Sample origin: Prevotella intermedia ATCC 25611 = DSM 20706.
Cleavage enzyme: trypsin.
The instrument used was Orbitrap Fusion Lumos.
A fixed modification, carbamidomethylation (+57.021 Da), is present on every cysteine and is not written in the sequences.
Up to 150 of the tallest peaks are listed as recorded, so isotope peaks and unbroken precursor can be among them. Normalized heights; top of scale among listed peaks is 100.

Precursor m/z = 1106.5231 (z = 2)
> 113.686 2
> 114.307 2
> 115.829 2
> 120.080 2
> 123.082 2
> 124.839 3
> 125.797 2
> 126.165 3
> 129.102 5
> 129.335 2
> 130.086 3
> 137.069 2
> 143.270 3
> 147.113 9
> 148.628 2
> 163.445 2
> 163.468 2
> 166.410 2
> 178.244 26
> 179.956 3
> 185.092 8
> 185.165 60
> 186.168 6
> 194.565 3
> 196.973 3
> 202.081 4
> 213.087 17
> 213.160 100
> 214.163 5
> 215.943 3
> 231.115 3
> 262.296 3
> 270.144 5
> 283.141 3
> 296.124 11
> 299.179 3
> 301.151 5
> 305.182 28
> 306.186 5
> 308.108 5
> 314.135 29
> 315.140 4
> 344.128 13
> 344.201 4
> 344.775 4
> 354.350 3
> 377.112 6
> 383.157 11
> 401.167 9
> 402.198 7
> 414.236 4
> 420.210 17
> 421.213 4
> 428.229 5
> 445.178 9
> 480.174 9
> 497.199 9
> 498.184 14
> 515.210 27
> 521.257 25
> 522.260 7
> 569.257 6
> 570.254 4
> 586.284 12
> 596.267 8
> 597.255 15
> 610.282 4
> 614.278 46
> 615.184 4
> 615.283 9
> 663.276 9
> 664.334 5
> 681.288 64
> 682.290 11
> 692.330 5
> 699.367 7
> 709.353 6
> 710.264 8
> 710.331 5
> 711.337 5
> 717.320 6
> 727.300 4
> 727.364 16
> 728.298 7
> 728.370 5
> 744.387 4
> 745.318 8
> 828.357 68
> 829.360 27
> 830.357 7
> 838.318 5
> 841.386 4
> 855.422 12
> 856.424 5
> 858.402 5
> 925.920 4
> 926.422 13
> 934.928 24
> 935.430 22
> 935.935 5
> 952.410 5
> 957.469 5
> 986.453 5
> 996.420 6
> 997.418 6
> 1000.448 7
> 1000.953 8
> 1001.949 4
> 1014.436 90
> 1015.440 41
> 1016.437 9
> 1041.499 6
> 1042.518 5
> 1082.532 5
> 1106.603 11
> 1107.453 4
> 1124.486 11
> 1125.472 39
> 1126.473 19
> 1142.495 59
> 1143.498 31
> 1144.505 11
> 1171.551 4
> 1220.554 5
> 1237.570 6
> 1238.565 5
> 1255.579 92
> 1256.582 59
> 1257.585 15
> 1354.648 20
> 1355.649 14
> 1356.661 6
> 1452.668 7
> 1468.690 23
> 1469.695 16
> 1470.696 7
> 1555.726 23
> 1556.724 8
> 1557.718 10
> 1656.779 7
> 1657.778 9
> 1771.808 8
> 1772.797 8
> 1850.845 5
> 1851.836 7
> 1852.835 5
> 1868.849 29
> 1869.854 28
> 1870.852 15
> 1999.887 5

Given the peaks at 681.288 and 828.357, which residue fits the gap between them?
Observed difference: 147.069. Matching residue: phenylalanine (F). Residue mass: 147.068.

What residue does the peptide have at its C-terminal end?
The residue is lysine (K).

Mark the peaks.
y1+ = 147.113; y3+ = 305.182; y4+ = 420.210; y5+ = 521.257; y6+ = 681.288; y7+ = 828.357; y8+ = 1014.436; y9+ = 1142.495; y10+ = 1255.579; y11+ = 1354.648; y12+ = 1468.690; y13+ = 1555.726; y14+ = 1656.779; y15+ = 1771.808; y16+ = 1868.849; y16++ = 934.928; y17+ = 1999.887; y17++ = 1000.448; b2+ = 213.160; b3+ = 344.201; b8+ = 858.402; b9+ = 957.469; y1-H2O+ = 129.102; y1-NH3+ = 130.086; y4-H2O+ = 402.198; y6-H2O+ = 663.276; y8-H2O+ = 996.420; y9-H2O+ = 1124.486; y9-NH3+ = 1125.472; y10-H2O+ = 1237.570; y16-H2O+ = 1850.845; y16-NH3+ = 1851.836; y16-H2O++ = 925.920; y16-NH3++ = 926.422; a2+ = 185.165; int PD-CO = 185.092; int SN = 202.081; int PD = 213.087; int VM = 231.115; int SNV-H2O = 283.141; int PDT-H2O = 296.124; int SNV = 301.151; int FC = 308.108; int PDT = 314.135; int MPD = 344.128; int CTD = 377.112; int PDTS = 401.167; int SNVL = 414.236; int LQW = 428.229; int MPDT = 445.178; int PDTSN = 515.210; int PDTSNV = 614.278; immonium F = 120.080; a2+ 13C = 186.168; b2+ 13C = 214.163; y3+ 13C = 306.186; int PDT 13C = 315.140; y4+ 13C = 421.213; y5+ 13C = 522.260; int PDTSNV 13C = 615.283; y6+ 13C = 682.290; y7+ 13C = 829.360; y7+ 13C2 = 830.357; y16++ 13C = 935.430; y16++ 13C2 = 935.935; y8-H2O+ 13C = 997.418; y17++ 13C = 1000.953; y8+ 13C = 1015.440; y8+ 13C2 = 1016.437; y9-NH3+ 13C = 1126.473; y9+ 13C = 1143.498; y9+ 13C2 = 1144.505; y10-H2O+ 13C = 1238.565; y10+ 13C = 1256.582; y10+ 13C2 = 1257.585; y11+ 13C = 1355.649; y11+ 13C2 = 1356.661; y12+ 13C = 1469.695; y12+ 13C2 = 1470.696; y13+ 13C = 1556.724; y13+ 13C2 = 1557.718; y14+ 13C = 1657.778; y15+ 13C = 1772.797; y16-NH3+ 13C = 1852.835; y16+ 13C = 1869.854; y16+ 13C2 = 1870.852

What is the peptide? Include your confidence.
LVMPDTSNVLQWFCTDGTK - confident

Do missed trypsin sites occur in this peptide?
Missed cleavages: none.

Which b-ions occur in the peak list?
b2, b3, b8 and b9.